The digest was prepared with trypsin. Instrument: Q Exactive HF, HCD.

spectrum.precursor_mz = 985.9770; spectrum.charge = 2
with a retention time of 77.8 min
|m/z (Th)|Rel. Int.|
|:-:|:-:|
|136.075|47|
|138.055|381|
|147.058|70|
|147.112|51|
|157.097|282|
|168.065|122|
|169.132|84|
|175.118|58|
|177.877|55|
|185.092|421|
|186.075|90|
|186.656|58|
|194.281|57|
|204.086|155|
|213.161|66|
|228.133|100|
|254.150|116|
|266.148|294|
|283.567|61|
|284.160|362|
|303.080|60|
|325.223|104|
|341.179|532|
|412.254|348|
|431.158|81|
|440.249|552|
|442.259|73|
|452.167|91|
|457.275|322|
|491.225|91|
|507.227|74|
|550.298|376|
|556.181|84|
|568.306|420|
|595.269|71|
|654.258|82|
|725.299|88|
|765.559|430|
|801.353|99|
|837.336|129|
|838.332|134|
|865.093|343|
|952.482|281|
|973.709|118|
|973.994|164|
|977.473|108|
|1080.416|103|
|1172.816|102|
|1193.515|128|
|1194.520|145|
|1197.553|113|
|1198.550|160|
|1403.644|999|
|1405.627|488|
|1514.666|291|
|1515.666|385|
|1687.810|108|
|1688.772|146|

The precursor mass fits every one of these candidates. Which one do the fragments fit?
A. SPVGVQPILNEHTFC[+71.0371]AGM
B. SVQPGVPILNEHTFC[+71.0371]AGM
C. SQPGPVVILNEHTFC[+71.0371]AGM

SPVGVQPILNEHTFC[+71.0371]AGM, candidate A.

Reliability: confident, 99%
Ions assigned: y4 452.167 | y7 837.336 | y9 1080.416 | y10 1193.515 | y12 1403.644 | y15 1687.810 | b2 185.092 | b3 284.160 | b4 341.179 | b5 440.249 | b6 568.306 | y13-NH3 1514.666 | b3-H2O 266.148 | b6-H2O 550.298 | a2 157.097 | a5 412.254 | precursor-NH3^2+ 977.473 | VQ internal 228.133 | PVG internal 254.150 | y7 13C 838.332 | y10 13C 1194.520 | y13-NH3 13C 1515.666